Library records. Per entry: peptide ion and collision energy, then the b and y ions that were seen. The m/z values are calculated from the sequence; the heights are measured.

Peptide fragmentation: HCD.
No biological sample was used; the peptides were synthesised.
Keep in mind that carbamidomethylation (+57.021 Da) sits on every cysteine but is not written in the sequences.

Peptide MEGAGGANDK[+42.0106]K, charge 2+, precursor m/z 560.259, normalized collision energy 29
```text
{147.113, 0.06} "y1"
{261.090, 0.71} "b2"
{317.218, 0.19} "y2"
{318.112, 0.47} "b3"
{366.188, 0.04} "y7²⁺"
{389.149, 0.09} "b4"
{430.217, 0.11} "y9²⁺"
{432.245, 0.11} "y3"
{546.288, 0.17} "y4"
{617.325, 0.13} "y5"
{674.347, 0.25} "y6"
{731.368, 0.64} "y7"
{802.405, 0.15} "y8"
{859.427, 1.00} "y9"
{988.469, 0.16} "y10"
```

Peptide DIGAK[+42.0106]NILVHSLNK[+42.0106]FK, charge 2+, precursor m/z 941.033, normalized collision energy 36
```text
{147.113, 0.24} "y1"
{229.118, 0.55} "b2"
{286.140, 0.96} "b3"
{294.181, 0.39} "y2"
{357.177, 0.36} "b4"
{464.287, 0.38} "y3"
{527.282, 0.25} "b5"
{578.330, 0.47} "y4"
{641.325, 0.24} "b6"
{691.414, 0.41} "y5"
{754.409, 0.21} "b7"
{778.446, 0.82} "y6"
{915.505, 1.00} "y7"
{1014.573, 0.57} "y8"
{1127.657, 0.54} "y9"
{1190.653, 0.08} "b11"
{1240.741, 0.27} "y10"
{1354.784, 0.35} "y11"
```

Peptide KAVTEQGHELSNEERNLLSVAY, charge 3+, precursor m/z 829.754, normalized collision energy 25
```text
{182.081, 0.59} "y1"
{200.139, 0.02} "b2"
{253.118, 0.82} "y2"
{299.208, 0.02} "b3"
{352.187, 0.06} "y3"
{426.222, 0.06} "b8²⁺"
{439.219, 0.08} "y4"
{490.743, 0.18} "b9²⁺"
{529.298, 0.04} "b5"
{547.285, 0.14} "b10²⁺"
{552.303, 0.04} "y5"
{590.801, 0.06} "b11²⁺"
{647.823, 0.04} "b12²⁺"
{712.344, 0.08} "b13²⁺"
{851.437, 0.04} "b8"
{854.916, 0.06} "b15²⁺"
{911.938, 0.06} "b16²⁺"
{968.480, 0.33} "b17²⁺"
{1025.022, 0.67} "b18²⁺"
{1064.573, 0.02} "y9"
{1068.538, 1.00} "b19²⁺"
{1095.027, 0.04} "y19²⁺"
{1118.072, 0.67} "b20²⁺"
{1144.561, 0.06} "y20²⁺"
{1153.590, 0.49} "b21²⁺"
{1180.080, 0.04} "y21²⁺"
{1180.596, 0.06} "b11"
```

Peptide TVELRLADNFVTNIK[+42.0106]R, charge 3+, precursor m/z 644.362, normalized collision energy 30
```text
{175.119, 0.06} "y1"
{201.123, 0.17} "b2"
{330.166, 0.03} "b3"
{337.203, 0.05} "y5²⁺"
{345.224, 0.08} "y2"
{386.737, 0.02} "y6²⁺"
{458.309, 0.08} "y3"
{506.775, 0.07} "b9²⁺"
{572.352, 0.22} "y4"
{580.309, 0.11} "b10²⁺"
{599.351, 0.02} "b5"
{673.399, 1.00} "y5"
{680.367, 0.03} "b12²⁺"
{712.435, 0.02} "b6"
{744.918, 0.03} "y12²⁺"
{772.468, 0.33} "y6"
{783.472, 0.05} "b7"
{801.460, 0.10} "y13²⁺"
{865.981, 0.63} "y14²⁺"
{898.499, 0.11} "b8"
{915.515, 0.04} "y15²⁺"
{919.536, 0.03} "y7"
{1012.542, 0.31} "b9"
{1033.579, 0.03} "y8"
{1148.606, 0.01} "y9"
{1159.611, 0.29} "b10"
{1258.679, 0.04} "b11"
```

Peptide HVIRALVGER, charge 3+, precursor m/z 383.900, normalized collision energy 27
```text
{175.119, 0.12} "y1"
{237.135, 0.11} "b2"
{253.664, 0.06} "b4²⁺"
{345.724, 0.07} "b6²⁺"
{361.183, 0.11} "y3"
{395.258, 0.04} "b7²⁺"
{400.741, 0.03} "y7²⁺"
{423.769, 0.04} "b8²⁺"
{457.283, 0.62} "y8²⁺"
{460.251, 0.10} "y4"
{488.290, 0.03} "b9²⁺"
{506.817, 1.00} "y9²⁺"
{573.336, 0.03} "y5"
{644.373, 0.06} "y6"
{690.441, 0.01} "b6"
```

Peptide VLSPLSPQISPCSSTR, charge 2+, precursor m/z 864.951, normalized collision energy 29
```text
{175.119, 0.01} "y1"
{213.160, 0.09} "b2"
{300.192, 0.05} "b3"
{397.245, 0.03} "b4"
{510.329, 0.04} "b5"
{566.774, 0.25} "y10²⁺"
{597.361, 0.06} "b6"
{610.290, 0.13} "y11²⁺"
{707.314, 0.18} "y6"
{715.359, 0.47} "y13²⁺"
{758.875, 0.20} "y14²⁺"
{794.346, 0.31} "y7"
{907.430, 0.11} "y8"
{935.556, 0.02} "b9"
{1035.489, 0.03} "y9"
{1132.542, 1.00} "y10"
{1219.574, 0.29} "y11"
{1332.658, 0.06} "y12"
{1429.710, 0.10} "y13"
{1516.742, 0.05} "y14"
```